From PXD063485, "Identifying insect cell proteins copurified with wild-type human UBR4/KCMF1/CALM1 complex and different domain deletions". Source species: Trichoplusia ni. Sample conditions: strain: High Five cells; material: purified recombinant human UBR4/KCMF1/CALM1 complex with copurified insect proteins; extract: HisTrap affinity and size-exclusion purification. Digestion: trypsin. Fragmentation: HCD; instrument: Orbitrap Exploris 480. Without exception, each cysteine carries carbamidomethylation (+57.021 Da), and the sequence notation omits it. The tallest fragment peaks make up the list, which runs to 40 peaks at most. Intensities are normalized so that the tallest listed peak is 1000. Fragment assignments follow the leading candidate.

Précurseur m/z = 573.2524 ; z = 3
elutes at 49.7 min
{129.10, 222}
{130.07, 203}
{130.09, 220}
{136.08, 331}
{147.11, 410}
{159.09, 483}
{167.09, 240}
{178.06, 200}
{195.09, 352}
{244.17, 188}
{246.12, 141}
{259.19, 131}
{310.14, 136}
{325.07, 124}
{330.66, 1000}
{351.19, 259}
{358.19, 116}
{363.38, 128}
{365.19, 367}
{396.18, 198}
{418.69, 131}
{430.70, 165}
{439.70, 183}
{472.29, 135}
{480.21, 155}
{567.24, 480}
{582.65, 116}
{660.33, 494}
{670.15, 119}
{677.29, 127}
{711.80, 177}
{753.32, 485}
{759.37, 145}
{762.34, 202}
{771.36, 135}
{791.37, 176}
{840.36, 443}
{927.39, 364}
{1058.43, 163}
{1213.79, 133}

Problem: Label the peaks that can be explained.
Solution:
- 330.66: b6 2+
- 660.33: b6
- 753.32: y6
- 159.09: imm(W)
- 567.24: y5
- 840.36: y7
- 147.11: y1
- 365.19: y3
- 927.39: y8
- 195.09: b2
- 351.19: b3
- 167.09: a2
- 129.10: y1-H2O
- 130.09: y1-NH3
- 762.34: y13 2+
- 396.18: b7 2+
- 439.70: b8 2+
- 711.80: b13-H2O 2+
- 791.37: b7
- 430.70: b8-H2O 2+
- 1058.43: y9
- 480.21: y4
- 310.14: internal-PPD
- 677.29: b12 2+

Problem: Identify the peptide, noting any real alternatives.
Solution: GHRPPDMSSWSDSMK [99%]

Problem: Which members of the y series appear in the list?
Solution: y1, y3, y4, y5, y6, y7, y8, y9 and y13.

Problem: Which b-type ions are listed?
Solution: b2, b3, b6, b7, b8 and b12.